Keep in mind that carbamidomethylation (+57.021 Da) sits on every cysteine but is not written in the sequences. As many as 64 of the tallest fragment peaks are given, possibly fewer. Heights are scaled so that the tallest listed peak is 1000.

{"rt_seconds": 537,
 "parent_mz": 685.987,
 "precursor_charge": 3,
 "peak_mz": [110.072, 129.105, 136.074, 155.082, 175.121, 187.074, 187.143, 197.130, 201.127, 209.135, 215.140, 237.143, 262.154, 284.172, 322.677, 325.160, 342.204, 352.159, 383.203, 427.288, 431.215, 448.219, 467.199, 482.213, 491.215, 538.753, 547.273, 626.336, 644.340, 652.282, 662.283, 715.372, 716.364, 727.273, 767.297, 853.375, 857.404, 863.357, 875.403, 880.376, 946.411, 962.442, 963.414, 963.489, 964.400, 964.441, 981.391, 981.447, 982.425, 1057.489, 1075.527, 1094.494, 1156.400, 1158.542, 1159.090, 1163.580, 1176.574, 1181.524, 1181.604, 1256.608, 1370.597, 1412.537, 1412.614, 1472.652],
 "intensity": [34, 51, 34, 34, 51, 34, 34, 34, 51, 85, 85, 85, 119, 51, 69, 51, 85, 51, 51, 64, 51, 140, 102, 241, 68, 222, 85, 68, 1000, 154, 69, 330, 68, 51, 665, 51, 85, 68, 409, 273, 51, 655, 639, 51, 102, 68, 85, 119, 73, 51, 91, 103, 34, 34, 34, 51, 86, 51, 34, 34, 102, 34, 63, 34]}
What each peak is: 175.121 y1, 262.154 y2, 448.219 y4, 547.273 y5, 644.340 y6, 322.677 y6++, 715.372 y7, 875.403 y8, 962.442 y9, 1075.527 y10, 1176.574 y11, 352.159 b3, 767.297 b7, 880.376 b8, 491.215 b9++, 1094.494 b10, 1181.524 b11, 1412.614 b13, 626.336 y6-H2O, 857.404 y8-H2O, 1057.489 y10-H2O, 1158.542 y11-H2O, 863.357 b8-NH3, 963.414 b9-H2O, 964.400 b9-NH3, 482.213 b9-H2O++, 538.753 b10-H2O++, 662.283 b12-H2O++, 187.074 internal AD, 187.143 internal IT-CO, 197.130 internal PV, 215.140 internal IT, 110.072 imm H
Best match: HVDDNADITLSCAPVGESR, firm, 99%
PTMs: only the fixed ones
Molecular formula: C83H134N26O33S
Calculated mass: 2054.9327 Da
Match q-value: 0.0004
Neutral mass: 2054.939 Da
Stretches of unproven order: H1-D3, D4-D7, G16-E17

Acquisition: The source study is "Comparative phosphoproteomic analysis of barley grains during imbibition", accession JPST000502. The study asks how after-ripening, which reduces grain dormancy, changes phosphosignaling in barley embryos during water imbibition. Freshly harvested and after-ripened half-grains were imbibed for 0, 1, 3 and 10 h, and the phosphoproteomes of the dissected embryos were compared. Protein digestion was performed with trypsin. Which instrument? TripleTOF 5600.